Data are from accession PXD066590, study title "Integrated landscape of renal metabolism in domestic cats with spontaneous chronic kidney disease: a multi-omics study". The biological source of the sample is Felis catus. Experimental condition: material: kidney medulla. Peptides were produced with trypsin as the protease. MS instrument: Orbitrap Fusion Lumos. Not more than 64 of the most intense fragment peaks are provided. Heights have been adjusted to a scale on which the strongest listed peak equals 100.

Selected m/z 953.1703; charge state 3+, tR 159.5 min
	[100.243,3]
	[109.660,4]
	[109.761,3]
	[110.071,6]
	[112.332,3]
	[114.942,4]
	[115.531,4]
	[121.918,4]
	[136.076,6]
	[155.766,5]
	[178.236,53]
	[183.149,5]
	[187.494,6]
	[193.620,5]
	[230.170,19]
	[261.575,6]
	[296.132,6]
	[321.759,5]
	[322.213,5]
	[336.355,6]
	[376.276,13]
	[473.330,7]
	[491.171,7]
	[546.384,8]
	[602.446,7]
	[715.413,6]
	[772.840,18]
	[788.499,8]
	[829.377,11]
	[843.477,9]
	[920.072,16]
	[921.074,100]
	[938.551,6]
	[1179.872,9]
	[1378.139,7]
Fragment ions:
| m/z | ion |
|---|---|
| 230.17 | intact tag |
| 772.84 | b11^2+ |
| 376.28 | y1 |
| 829.38 | b12^2+ |
| 843.48 | b6 |
| 788.50 | y5 |
| 602.45 | y3 |
| 110.07 | immonium H |
Proposed peptide: (tmt)-LDSNALHC(cam)DC(cam)EILWLADLLK(tmt)
Posterior probability: 90%
Could also be: -
Modifications: a TMT 6/10/11-plex tag on the N-terminus, carbamidomethylation on C8, carbamidomethylation on C10 and a TMT 6/10/11-plex tag on K20; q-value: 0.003; Taxon: Felis catus; Precursor neutral mass: 2856.489 Da; Stretches of unproven order: L1-L6, H7-E11, L13-L15, A16-D17